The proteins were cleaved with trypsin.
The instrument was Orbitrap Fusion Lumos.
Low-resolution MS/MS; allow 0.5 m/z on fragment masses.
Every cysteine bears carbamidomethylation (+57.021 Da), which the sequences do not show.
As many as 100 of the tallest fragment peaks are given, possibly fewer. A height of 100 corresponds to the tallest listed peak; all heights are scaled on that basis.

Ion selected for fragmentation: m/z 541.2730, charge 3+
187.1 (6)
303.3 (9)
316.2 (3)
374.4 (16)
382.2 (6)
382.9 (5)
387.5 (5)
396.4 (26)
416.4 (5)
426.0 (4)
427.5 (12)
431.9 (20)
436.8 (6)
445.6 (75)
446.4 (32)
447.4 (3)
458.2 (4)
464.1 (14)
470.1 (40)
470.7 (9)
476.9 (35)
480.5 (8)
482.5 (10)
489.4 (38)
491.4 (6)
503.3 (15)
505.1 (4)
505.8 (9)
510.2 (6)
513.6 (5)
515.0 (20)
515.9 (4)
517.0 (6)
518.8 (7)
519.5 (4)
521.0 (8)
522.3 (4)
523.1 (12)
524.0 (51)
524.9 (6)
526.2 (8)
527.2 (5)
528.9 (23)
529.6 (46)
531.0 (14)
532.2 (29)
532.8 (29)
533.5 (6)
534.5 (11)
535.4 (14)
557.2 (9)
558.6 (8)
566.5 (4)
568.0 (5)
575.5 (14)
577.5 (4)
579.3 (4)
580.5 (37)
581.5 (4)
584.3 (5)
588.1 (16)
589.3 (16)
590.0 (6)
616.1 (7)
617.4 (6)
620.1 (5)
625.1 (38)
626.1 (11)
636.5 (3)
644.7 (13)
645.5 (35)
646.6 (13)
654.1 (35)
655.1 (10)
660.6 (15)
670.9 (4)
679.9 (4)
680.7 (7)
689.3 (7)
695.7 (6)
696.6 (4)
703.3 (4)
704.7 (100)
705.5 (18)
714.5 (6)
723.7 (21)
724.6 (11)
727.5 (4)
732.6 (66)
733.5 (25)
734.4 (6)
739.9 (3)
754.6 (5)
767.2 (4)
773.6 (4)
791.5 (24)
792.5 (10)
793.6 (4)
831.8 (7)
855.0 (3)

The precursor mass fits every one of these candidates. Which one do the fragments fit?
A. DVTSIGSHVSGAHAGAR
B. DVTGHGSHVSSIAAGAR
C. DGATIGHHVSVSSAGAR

B.

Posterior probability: 99%
Annotation:
303.3 → y3
316.2 → b3
374.4 → y4
396.4 → b8(2+)
416.4 → y9(2+)
445.6 → y5 or b9(2+)
470.1 → y15(3+)
480.5 → b10-18(2+)
489.4 → b10(2+)
524.0 → b11-18(2+)
532.8 → b11(2+)
535.4 → precursor-18(3+)
557.2 → y12(2+)
558.6 → y6
580.5 → b12-18(2+)
625.1 → b13(2+)
645.5 → y7
646.6 → y7 13C
654.1 → y14(2+)
660.6 → b14(2+)
704.7 → y15(2+)
732.6 → y8
733.5 → y8 13C
791.5 → b8
792.5 → b8 13C